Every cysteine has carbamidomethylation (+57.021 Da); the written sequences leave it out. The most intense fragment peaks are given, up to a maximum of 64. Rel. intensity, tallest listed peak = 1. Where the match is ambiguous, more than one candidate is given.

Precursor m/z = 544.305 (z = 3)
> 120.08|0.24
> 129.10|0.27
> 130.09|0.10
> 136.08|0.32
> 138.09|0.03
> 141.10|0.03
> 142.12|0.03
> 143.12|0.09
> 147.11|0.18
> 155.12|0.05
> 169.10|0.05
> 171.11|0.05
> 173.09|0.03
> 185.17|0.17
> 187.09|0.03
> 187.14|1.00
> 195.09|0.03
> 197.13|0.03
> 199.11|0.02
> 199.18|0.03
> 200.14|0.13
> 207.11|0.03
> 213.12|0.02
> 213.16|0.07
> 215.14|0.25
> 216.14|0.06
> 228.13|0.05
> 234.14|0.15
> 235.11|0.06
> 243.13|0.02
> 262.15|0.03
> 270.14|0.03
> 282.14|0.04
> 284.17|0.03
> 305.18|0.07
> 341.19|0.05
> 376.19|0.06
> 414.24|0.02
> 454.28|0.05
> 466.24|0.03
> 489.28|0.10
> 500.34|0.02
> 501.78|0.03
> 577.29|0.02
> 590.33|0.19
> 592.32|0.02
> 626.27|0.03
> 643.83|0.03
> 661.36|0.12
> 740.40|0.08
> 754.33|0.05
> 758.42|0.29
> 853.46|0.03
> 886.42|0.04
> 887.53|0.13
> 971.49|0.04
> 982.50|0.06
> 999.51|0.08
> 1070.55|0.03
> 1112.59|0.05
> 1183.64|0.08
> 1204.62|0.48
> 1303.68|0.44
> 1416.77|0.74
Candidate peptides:
1) TIIVSDDAREILASK - almost certain
Monoisotopic mass: 1629.8938 Da
Backbone bonds with an ion: 8 of 14
Protein match: Candidate alpha-glucosidase Glycoside hydrolase family 97 (Fjoh_1400, A5FK37)
Location: 268-282
Neutral mass: 1629.893 Da
Explained peaks: 147.11 y1, 234.14 y2, 305.18 y3, 887.53 y8, 501.78 y9^2, 1204.62 y11, 1303.68 y12, 1416.77 y13, 215.14 b2, 129.10 y1-H2O, 130.09 y1-NH3, 643.83 y12-NH3^2, 197.13 b2-H2O, 187.14 a2, 185.17 IV-CO internal, 213.16 IV internal, 243.13 EI internal

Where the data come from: Sample organism: Flavobacterium johnsoniae. Experimental condition: strain: CJ1827 (streptomycin-resistant derivative of ATCC 17061); material: cell lysate; medium: Casitone Yeast Extract (CYE); extract: anti-GFP co-immunoprecipitation after DSSO cross-linking. Protease used: trypsin. Instrument for these spectra: Q Exactive Plus. Note that fragments of known charge are reported as if singly charged.